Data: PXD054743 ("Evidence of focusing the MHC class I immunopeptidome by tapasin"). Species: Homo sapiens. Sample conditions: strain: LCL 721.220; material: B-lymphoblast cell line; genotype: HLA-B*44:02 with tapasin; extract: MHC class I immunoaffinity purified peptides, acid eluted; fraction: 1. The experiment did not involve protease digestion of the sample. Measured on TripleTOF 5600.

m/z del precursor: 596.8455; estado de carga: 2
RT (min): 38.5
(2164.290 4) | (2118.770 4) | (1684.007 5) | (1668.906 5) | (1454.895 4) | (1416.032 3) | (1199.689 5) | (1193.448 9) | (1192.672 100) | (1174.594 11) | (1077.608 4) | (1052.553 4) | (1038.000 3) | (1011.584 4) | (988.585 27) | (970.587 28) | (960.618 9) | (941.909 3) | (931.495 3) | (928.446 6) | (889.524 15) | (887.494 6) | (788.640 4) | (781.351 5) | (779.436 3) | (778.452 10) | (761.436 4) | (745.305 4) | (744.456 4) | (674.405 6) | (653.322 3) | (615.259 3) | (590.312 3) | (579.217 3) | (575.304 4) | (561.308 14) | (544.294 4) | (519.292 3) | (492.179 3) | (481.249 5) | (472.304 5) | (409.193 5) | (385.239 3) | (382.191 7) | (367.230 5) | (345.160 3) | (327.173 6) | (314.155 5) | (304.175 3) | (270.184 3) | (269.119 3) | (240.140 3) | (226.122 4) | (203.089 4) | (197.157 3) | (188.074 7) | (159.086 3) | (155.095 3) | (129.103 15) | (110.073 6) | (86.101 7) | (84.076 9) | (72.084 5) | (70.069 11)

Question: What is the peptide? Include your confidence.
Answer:
#1 REFKLSKVW | 0.99

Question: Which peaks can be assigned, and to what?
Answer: 519.292 y4 | 561.308 b4 | 674.405 b5 | 761.436 b6 | 889.524 b7 | 988.585 b8 | 544.294 b4-NH3 | 970.587 b8-H2O

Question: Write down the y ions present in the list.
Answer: y4.

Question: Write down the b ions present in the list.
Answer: b4, b5, b6, b7 and b8.

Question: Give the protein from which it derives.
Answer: Transferrin receptor protein 1 (TFRC, P02786), residues 174 to 182.

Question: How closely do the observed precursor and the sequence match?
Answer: Error in ppm: 0.0 (calculated m/z 596.8455).